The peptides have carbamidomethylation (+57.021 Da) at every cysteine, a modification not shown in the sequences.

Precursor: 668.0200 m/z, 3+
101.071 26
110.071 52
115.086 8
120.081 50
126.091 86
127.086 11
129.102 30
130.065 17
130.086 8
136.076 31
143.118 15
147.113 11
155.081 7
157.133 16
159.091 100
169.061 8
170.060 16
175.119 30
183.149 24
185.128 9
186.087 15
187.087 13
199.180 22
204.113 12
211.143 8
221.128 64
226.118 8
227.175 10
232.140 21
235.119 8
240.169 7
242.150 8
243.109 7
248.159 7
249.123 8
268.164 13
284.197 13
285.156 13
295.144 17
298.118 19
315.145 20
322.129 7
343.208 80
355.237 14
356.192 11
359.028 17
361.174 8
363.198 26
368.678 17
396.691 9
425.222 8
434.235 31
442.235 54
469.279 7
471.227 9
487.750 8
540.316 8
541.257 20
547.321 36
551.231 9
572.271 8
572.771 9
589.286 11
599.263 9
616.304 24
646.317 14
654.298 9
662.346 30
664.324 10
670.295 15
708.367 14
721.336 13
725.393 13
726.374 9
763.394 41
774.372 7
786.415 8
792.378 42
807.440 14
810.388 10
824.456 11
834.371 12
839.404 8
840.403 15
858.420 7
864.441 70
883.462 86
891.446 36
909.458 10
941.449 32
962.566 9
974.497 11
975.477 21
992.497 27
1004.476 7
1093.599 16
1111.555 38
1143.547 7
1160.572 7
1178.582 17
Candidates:
1. LAK(+42.01)NAQGVWQTTDIASTR | 0.99
Mods: acetylation on K3 | Calculated monoisotopic mass: 2001.0280 Da | Precursor error: +5.1 ppm | Share of listed intensity explained: 36% | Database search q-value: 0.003 | Protein match: Lipoprotein (SCO5022, Q9KY80) | Measured neutral mass: 2001.038 Da | Residues whose order the peaks leave open: L1-A2, Q6-G7, S16-T17
Peak assignments:
101.071  Q immonium
126.091  K(ac)-17 immonium
143.118  K(ac) immonium
157.133  a2
159.091  W immonium
175.119  y1
185.128  b2
285.156  internal QGV
355.237  b3
356.192  internal AK(+42.01)N
363.198  y3
434.235  y4
469.279  b4
487.750  y9-18^2
540.316  b5
547.321  y5
662.346  y6
708.367  b7-17
725.393  b7
763.394  y7
807.440  b8-17
824.456  b8
864.441  y8
909.458  y16^2
974.497  y9-18
975.477  y9-17
992.497  y9
1160.572  y10-18
1178.582  y10

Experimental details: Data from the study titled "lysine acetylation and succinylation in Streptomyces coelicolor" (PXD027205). Sample organism: Streptomyces coelicolor. Mycelium from TSB with 50 mM glucose was lysed in urea buffer with deacetylase inhibitors, TCA-precipitated and trypsin-digested. Acetyl- or succinyl-lysine peptides were enriched with antibody beads and run by nanoLC-MS/MS, data-dependent top 20, on a Q Exactive Orbitrap. The sample: strain: M145; material: mycelium cells; medium: TSB with 50 mM glucose; time: log phase, 2 days. The proteins underwent trypsin digestion. Acquired on Q Exactive HF-X with HCD.